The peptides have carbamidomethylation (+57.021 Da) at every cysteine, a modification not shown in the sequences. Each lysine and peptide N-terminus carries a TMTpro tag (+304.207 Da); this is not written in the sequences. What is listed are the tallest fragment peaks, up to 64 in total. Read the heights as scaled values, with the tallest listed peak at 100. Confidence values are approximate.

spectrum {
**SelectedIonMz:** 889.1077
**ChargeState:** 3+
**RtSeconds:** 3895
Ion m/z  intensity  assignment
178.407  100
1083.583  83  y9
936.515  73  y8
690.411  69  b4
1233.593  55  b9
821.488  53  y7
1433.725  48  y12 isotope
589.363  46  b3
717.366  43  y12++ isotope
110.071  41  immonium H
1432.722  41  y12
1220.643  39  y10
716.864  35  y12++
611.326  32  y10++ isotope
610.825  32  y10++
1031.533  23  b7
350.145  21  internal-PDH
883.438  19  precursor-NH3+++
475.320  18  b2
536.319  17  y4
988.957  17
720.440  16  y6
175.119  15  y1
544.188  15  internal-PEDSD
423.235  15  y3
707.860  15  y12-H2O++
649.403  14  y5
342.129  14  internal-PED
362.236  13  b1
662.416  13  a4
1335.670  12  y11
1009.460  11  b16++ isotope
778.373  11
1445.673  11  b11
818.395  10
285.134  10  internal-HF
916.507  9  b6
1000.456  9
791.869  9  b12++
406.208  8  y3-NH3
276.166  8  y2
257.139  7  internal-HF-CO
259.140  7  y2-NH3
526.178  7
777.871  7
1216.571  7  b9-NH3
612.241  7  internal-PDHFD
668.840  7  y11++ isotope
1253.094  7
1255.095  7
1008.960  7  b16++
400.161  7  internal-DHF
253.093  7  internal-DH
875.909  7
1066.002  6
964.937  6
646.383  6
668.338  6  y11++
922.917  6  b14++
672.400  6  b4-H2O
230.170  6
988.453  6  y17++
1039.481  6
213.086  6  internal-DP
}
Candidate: GLNTPEDSDPDHFDTAILFTR (99%)
Mods: only the fixed ones; Intensity explained: 84%; Backbone bonds with an ion: 18 of 20; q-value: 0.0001; Taxon: Homo sapiens; Neutral mass: 2664.301 Da; Stretches of unproven order: P5-E6, S8-D9

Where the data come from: Origin (species): Homo sapiens. The proteins were cleaved with trypsin. Instrument used: Orbitrap Fusion Lumos. Fragmentation used: HCD.